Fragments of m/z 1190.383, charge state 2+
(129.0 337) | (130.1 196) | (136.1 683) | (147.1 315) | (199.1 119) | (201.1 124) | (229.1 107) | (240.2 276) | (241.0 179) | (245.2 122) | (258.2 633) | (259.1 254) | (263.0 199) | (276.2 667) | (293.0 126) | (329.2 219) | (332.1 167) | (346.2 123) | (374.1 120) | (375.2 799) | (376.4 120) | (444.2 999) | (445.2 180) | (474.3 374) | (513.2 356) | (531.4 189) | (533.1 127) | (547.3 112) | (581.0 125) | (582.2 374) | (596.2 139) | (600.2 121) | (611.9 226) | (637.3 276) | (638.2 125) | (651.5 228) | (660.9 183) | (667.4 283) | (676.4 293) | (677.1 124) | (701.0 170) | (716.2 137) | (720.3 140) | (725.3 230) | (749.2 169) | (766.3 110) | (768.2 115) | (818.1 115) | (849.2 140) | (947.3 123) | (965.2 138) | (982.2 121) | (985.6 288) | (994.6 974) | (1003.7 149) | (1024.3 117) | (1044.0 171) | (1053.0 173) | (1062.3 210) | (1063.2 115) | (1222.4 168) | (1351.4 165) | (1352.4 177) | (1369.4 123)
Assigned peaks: 147.1 -> y(1), 276.2 -> y(2), 375.2 -> y(3), 474.3 -> y(4), 637.3 -> y(5), 766.3 -> y(6), 1024.3 -> y(8), 258.2 -> b(2), 329.2 -> b(3), 444.2 -> b(4), 240.2 -> b(2)-H2O, 513.2 -> b(5)-H3PO4, 129.0 -> a(1), 1053.0 -> b(16)^2 or y(16)-H2O^2, 136.1 -> imm(Y), 445.2 -> b(4) isotope, 638.2 -> y(5) isotope
Top hit: RTADS[+79.9663]S[+79.9663]S[+79.9663]S[+79.9663]EDEEEYVVEK
How sure: 60%
Lower-ranked matches: RTADSS[+79.9663]S[+79.9663]S[+79.9663]EDEEEY[+79.9663]VVEK 10%; RT[+79.9663]ADS[+79.9663]S[+79.9663]S[+79.9663]SEDEEEYVVEK 5%; RT[+79.9663]ADS[+79.9663]SS[+79.9663]S[+79.9663]EDEEEYVVEK 5%
The fragments leave the site open.
Species: Mus musculus

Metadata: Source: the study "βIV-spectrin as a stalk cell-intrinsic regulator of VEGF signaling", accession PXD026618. The sample was taken from Mus musculus. Conditions of this sample: material: endothelial cells; extract: phosphopeptide enrichment, TiO2. Spectrometer: Orbitrap Fusion Lumos. The fragment scans are low resolution (about ±0.5 m/z).